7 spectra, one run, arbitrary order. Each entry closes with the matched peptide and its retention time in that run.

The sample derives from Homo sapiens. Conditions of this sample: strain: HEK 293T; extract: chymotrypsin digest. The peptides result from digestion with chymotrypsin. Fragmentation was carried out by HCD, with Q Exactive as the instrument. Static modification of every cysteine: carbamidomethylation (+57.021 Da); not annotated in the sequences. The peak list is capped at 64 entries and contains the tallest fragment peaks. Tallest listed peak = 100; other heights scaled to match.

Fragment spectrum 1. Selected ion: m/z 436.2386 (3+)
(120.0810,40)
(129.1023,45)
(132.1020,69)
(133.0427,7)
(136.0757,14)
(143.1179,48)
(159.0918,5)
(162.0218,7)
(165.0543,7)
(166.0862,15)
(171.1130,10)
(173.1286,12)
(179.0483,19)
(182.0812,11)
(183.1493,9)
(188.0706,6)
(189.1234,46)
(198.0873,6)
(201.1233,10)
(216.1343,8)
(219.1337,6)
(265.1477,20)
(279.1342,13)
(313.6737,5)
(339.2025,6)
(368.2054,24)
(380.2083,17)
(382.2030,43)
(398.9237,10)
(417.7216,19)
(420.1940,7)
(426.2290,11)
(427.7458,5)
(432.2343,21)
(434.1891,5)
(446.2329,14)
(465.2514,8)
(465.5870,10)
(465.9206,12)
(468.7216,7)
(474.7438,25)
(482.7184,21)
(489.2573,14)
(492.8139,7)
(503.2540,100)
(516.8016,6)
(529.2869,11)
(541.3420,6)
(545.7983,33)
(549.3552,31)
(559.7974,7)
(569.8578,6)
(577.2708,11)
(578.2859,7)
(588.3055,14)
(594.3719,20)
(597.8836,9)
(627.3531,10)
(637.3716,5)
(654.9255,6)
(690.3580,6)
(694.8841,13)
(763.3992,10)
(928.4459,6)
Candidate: RFGAPPHAGGGIGL
Match confidence: 99%
Peak labels: 132.10 is y1; 189.12 is y2; 432.23 is b4; 529.29 is b5; 265.15 is b5^2+; 313.67 is b6^2+; 763.40 is b7; 382.20 is b7^2+; 417.72 is b8^2+; 446.23 is b9^2+; 474.74 is b10^2+; 503.25 is b11^2+; 559.80 is b12^2+; 588.31 is b13^2+; 171.11 is y2-18; 120.08 is imm F
RT (min): 36.3

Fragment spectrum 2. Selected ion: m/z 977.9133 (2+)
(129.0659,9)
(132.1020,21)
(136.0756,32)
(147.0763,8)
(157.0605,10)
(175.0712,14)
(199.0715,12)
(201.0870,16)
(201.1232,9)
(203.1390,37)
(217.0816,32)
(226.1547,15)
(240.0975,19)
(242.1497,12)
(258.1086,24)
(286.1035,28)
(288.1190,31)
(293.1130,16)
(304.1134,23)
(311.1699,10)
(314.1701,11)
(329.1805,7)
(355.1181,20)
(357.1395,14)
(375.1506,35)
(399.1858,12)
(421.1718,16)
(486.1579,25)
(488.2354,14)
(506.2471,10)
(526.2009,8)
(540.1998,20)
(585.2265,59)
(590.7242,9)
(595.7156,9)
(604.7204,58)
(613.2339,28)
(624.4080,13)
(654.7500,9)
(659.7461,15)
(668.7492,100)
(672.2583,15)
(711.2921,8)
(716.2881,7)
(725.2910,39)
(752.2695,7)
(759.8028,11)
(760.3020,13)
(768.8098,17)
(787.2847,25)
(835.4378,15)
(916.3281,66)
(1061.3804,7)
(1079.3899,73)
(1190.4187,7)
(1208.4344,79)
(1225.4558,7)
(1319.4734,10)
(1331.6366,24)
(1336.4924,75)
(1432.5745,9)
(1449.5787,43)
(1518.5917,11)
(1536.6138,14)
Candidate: CGHMVSDEYEQLSSEAL
Match confidence: 99%
Peak labels: 132.10 is y1; 203.14 is y2; 506.25 is y5; 355.12 is b3; 486.16 is b4; 585.23 is b5; 672.26 is b6; 787.28 is b7; 916.33 is b8; 1079.39 is b9; 540.20 is b9^2+; 1208.43 is b10; 604.72 is b10^2+; 1336.49 is b11; 668.75 is b11^2+; 1449.58 is b12; 725.29 is b12^2+; 1536.61 is b13; 768.81 is b13^2+; 314.17 is y3-18; 488.24 is y5-18; 1061.38 is b9-18; 1190.42 is b10-18; 595.72 is b10-18^2+; 1319.47 is b11-17; 659.75 is b11-18^2+; 716.29 is b12-18^2+; 1518.59 is b13-18; 759.80 is b13-18^2+; 760.30 is b13-17^2+; 147.08 is internal SS-28; 157.06 is internal SS-18; 175.07 is internal SS; 199.07 is internal SE-18; 201.09 is internal EA; 201.12 is internal LS; 217.08 is internal SE; 240.10 is internal EQ-18; 242.15 is internal QL; 258.11 is internal EQ; 286.10 is internal SSE-18; 288.12 is internal SEA; 293.11 is internal EY; 304.11 is internal SSE; 311.17 is internal QLS-18; 329.18 is internal QLS; 375.15 is internal SSEA; 421.17 is internal YEQ; 136.08 is imm Y
RT (min): 44.3

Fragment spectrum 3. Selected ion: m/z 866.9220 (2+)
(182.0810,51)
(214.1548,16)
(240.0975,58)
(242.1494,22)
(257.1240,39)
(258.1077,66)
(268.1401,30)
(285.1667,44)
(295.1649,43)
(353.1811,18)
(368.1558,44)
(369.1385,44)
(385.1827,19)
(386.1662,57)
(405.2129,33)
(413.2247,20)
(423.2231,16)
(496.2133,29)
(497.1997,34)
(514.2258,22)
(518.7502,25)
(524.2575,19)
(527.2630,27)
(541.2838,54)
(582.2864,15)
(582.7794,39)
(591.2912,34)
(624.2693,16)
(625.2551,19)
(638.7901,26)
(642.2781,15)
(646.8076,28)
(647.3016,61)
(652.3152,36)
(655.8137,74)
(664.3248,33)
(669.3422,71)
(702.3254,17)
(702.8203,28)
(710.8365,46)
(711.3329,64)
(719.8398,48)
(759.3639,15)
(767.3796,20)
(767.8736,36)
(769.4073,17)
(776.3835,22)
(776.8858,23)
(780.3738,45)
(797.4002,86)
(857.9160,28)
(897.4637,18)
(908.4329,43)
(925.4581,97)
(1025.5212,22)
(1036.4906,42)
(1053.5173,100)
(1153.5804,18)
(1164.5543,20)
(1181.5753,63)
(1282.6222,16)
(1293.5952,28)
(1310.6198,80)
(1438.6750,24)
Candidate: QRQQQQQQQEQLY
Match confidence: 99%
Peak labels: 182.08 is y1; 295.16 is y2; 423.22 is y3; 285.17 is b2; 413.22 is b3; 541.28 is b4; 669.34 is b5; 797.40 is b6; 925.46 is b7; 1053.52 is b8; 527.26 is b8^2+; 1181.58 is b9; 591.29 is b9^2+; 1310.62 is b10; 655.81 is b10^2+; 1438.68 is b11; 719.84 is b11^2+; 776.38 is b12^2+; 405.21 is y3-18; 268.14 is b2-17; 524.26 is b4-17; 652.32 is b5-17; 780.37 is b6-17; 908.43 is b7-17; 1036.49 is b8-17; 518.75 is b8-17^2+; 1164.55 is b9-17; 582.29 is b9-18^2+; 582.78 is b9-17^2+; 1293.60 is b10-17; 646.81 is b10-18^2+; 647.30 is b10-17^2+; 710.84 is b11-18^2+; 711.33 is b11-17^2+; 767.38 is b12-18^2+; 767.87 is b12-17^2+; 769.41 is a6; 897.46 is a7; 1025.52 is a8; 1153.58 is a9; 1282.62 is a10; 857.92 is precursor-18^2+; 214.15 is internal QL-28; 240.10 is internal QE-18; 242.15 is internal QL; 257.12 is internal QQ; 258.11 is internal QE; 368.16 is internal QQE-18; 385.18 is internal QQQ; 386.17 is internal QQE; 514.23 is internal QQQE; 776.89 is b12^2+ M+1
RT (min): 25.9

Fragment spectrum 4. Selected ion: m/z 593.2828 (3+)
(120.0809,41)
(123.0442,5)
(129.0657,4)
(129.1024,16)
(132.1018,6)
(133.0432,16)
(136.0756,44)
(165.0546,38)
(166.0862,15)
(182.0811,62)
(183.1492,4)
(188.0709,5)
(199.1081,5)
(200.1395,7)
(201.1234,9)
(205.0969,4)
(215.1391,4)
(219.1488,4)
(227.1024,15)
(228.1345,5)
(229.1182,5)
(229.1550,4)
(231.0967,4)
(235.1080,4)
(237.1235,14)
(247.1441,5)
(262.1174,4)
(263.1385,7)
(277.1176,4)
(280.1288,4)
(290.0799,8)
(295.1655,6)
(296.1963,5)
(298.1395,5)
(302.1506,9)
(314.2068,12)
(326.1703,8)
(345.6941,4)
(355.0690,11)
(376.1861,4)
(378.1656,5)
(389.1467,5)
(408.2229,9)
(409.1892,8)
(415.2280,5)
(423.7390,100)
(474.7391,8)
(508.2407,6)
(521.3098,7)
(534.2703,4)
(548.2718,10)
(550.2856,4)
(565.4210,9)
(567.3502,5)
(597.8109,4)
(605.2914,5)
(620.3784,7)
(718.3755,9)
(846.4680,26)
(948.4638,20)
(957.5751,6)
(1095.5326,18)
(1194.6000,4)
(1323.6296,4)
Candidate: TYKDPITEFVECLY
Match confidence: 99%
Peak labels: 182.08 is y1; 295.17 is y2; 508.24 is b4; 605.29 is b5; 718.38 is b6; 948.46 is b8; 474.74 is b8^2+; 1095.53 is b9; 548.27 is b9^2+; 1194.60 is b10; 597.81 is b10^2+; 1323.63 is b11; 376.19 is b3-17; 237.12 is a2; 326.17 is internal DPI; 378.17 is internal TEF; 389.15 is internal VEC; 120.08 is imm F; 133.04 is imm C(cam); 136.08 is imm Y
RT (min): 59.3

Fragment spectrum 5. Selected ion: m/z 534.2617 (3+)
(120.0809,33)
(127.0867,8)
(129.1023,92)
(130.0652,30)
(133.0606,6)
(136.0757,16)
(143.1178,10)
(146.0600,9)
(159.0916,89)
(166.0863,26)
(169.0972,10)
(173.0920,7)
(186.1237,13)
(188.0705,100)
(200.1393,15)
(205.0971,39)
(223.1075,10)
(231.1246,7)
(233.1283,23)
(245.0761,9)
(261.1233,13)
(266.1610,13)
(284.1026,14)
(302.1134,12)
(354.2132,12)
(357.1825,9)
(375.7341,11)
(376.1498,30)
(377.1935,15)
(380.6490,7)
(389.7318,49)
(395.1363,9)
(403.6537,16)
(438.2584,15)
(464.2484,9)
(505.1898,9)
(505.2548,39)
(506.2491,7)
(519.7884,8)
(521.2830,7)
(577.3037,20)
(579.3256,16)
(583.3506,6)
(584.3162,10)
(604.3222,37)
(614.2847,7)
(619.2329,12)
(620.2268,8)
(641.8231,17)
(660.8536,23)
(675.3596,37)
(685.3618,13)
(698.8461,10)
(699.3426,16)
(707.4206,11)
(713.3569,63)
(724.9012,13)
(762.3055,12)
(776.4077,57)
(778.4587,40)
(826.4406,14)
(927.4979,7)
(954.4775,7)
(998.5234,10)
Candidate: AKHKELAPYDENW
Match confidence: 99%
Peak labels: 205.10 is y1; 200.14 is b2; 707.42 is b6; 354.21 is b6^2+; 778.46 is b7; 389.73 is b7^2+; 438.26 is b8^2+; 519.79 is b9^2+; 577.30 is b10^2+; 641.82 is b11^2+; 698.85 is b12^2+; 302.11 is y2-17; 376.15 is internal PYD; 505.19 is internal PYDE; 619.23 is internal PYDEN; 136.08 is imm Y; 159.09 is imm W
RT (min): 32.7

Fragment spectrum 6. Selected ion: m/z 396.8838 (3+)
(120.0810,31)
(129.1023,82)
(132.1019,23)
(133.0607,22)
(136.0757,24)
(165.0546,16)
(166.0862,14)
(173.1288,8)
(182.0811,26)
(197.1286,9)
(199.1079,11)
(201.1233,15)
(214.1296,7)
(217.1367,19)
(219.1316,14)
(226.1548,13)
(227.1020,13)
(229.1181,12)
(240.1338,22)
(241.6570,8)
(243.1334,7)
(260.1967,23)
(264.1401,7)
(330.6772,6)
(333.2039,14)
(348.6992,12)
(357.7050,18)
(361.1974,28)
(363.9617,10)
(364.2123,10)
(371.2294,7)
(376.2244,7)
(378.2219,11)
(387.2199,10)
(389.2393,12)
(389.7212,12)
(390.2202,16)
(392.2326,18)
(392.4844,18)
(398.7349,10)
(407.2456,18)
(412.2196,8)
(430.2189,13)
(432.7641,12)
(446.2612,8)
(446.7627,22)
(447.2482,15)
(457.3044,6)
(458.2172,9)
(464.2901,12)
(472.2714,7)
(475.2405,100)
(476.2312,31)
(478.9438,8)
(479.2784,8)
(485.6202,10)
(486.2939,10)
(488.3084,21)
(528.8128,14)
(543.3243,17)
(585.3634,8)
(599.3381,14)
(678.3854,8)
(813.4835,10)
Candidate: RGFNPEVEKL
Match confidence: 99%
Peak labels: 132.10 is y1; 260.20 is y2; 389.24 is y3; 488.31 is y4; 357.71 is y6^2+; 214.13 is b2; 361.20 is b3; 475.24 is b4; 371.23 is y3-18; 599.34 is y5-18; 348.70 is y6-18^2+; 458.22 is b4-17; 229.12 is b4-18^2+; 333.20 is a3; 447.25 is a4; 120.08 is imm F
RT (min): 34.3

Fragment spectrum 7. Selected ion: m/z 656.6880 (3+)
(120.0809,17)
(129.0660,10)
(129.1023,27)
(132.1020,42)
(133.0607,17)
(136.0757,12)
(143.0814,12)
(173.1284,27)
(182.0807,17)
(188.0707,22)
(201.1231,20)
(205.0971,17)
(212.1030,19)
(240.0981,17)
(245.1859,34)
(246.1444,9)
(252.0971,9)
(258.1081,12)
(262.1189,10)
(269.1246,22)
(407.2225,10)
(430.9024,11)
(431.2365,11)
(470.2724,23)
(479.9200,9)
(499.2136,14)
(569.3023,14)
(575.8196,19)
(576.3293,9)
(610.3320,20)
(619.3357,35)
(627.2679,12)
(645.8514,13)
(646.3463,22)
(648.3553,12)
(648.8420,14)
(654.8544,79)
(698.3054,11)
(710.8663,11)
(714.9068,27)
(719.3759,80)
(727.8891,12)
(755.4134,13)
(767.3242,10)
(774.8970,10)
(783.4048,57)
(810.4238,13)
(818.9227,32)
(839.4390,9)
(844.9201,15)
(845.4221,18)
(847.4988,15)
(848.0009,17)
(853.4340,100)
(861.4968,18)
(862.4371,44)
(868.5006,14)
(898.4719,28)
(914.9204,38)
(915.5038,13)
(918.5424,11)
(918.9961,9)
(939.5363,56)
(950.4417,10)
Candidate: LKRNQDLAPNSAEQASIL
Match confidence: 99%
Peak labels: 132.10 is y1; 245.19 is y2; 755.41 is b6; 868.50 is b7; 939.54 is b8; 470.27 is b8^2+; 575.82 is b10^2+; 619.34 is b11^2+; 654.85 is b12^2+; 719.38 is b13^2+; 783.40 is b14^2+; 818.92 is b15^2+; 862.44 is b16^2+; 610.33 is b11-18^2+; 645.85 is b12-18^2+; 646.35 is b12-17^2+; 710.87 is b13-17^2+; 774.90 is b14-17^2+; 853.43 is b16-18^2+; 173.13 is internal SI-28; 201.12 is internal SI; 212.10 is internal PN; 240.10 is internal EQ-18; 258.11 is internal EQ; 499.21 is internal PNSAE
RT (min): 35.9